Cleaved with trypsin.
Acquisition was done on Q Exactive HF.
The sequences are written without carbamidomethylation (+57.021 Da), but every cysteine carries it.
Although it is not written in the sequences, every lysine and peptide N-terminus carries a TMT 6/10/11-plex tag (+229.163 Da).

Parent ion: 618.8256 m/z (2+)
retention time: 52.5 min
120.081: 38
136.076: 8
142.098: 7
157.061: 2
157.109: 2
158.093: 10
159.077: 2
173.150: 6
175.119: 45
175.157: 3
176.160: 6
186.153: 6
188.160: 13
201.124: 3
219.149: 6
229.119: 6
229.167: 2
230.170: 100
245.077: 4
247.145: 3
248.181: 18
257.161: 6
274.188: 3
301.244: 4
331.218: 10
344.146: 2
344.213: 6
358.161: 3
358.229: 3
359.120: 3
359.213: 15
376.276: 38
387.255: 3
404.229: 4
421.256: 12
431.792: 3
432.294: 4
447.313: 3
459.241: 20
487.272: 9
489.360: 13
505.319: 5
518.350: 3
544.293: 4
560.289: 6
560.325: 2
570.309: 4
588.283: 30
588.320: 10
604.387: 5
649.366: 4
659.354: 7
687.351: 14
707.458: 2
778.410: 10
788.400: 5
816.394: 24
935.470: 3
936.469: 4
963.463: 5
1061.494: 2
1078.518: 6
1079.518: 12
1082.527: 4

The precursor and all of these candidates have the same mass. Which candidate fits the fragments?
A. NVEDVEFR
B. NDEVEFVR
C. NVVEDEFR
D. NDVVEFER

B
Matched b and y ions per candidate: 3 for A, 11 for B, 2 for C and 4 for D.

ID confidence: secure, 99%
Assignments:
120.081: imm(F)
157.109: y1-H2O
158.093: y1-NH3
175.119: y1
230.170: whole tag
257.161: y2-NH3
274.188: y2
344.146: int. DEV
344.213: b1
358.161: int. EVE
404.229: y3-NH3
421.256: y3
459.241: b2
560.289: a3
588.283: b3
649.366: y5
659.354: a4
687.351: b4
778.410: y6
788.400: a5
816.394: b5
935.470: a6
963.463: b6